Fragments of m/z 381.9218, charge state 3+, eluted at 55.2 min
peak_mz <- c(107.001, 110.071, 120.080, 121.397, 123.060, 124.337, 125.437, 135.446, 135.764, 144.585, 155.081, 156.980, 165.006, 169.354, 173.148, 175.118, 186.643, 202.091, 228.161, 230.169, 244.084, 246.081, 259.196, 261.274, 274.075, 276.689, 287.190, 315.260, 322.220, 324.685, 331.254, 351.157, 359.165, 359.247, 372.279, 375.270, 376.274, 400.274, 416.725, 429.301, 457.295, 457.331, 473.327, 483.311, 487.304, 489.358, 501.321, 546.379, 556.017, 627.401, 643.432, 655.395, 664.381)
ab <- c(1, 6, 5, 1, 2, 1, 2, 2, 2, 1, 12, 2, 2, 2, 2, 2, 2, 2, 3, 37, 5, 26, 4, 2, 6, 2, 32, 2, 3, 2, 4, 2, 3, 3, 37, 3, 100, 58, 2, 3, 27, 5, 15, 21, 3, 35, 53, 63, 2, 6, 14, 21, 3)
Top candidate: [+229.1629]-GLTPGLK[+229.1629] - near certain, 99%
Mods: a TMT 6/10/11-plex tag on the N-terminus and a TMT 6/10/11-plex tag on K7
Elemental formula: C47[13C]8H96N10[15N]2O13
Precursor mass error: +0.6 ppm
Explained intensity: 78%
Backbone bonds with an ion: 6 of 6
From protein: Long-chain-fatty-acid--CoA ligase (ACSL5, A0ABI7W132)
Protein positions: 254-260
Taxon: Felis catus
Neutral mass: 1142.744 Da
Stretches of unproven order: none
Assigned peaks: y1 376.274, y2 489.358, y3 546.379, y4 643.432, y4(2+) 322.220, b1 287.190, b2 400.274, b3 501.321, b5 655.395, y1-NH3 359.247, b3-H2O 483.311, a1 259.196, a2 372.279, a3 473.327, a5 627.401, internal PG 155.081, cleaved tag 230.169

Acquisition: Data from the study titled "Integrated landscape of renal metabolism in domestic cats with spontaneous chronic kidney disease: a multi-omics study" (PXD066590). Sample organism: Felis catus. The proteins were cleaved with trypsin. Measurements were performed with Orbitrap Fusion Lumos as the instrument.